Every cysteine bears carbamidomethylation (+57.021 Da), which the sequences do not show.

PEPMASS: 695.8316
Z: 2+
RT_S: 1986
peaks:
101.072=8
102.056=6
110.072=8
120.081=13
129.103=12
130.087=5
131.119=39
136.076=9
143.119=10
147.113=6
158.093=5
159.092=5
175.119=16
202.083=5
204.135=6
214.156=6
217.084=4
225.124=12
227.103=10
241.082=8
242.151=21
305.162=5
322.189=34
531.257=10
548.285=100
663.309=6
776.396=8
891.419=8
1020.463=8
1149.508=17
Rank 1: LQEEDLDPEFR, 99%
Theoretical neutral mass: 1389.6412 Da
Explained intensity: 71%
Bond coverage: 8 of 10
Source protein: Guanylate binding protein 1 (GBP1, F7D8W6)
Precursor neutral mass: 1389.649 Da
Order not shown by the fragments: L1-Q2, P8-E9
What each peak is:
- 548.285: y4
- 322.189: y2
- 242.151: b2
- 1149.508: y9
- 175.119: y1
- 120.081: F immonium
- 225.124: b2-NH3
- 227.103: internal PE
- 531.257: y4-NH3
- 891.419: y7
- 776.396: y6
- 1020.463: y8
- 101.072: Q immonium
- 102.056: E immonium
- 214.156: a2
- 663.309: y5
- 305.162: y2-NH3
- 158.093: y1-NH3

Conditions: Source species: Equus caballus. Synovial fluid from horses with varying osteoarthritis severity was analysed by label-free proteomics, both native and after ProteoMiner depletion. The study aims to find protein markers that stratify osteoarthritis severity. For digestion, trypsin was used. Spectra from Q Exactive.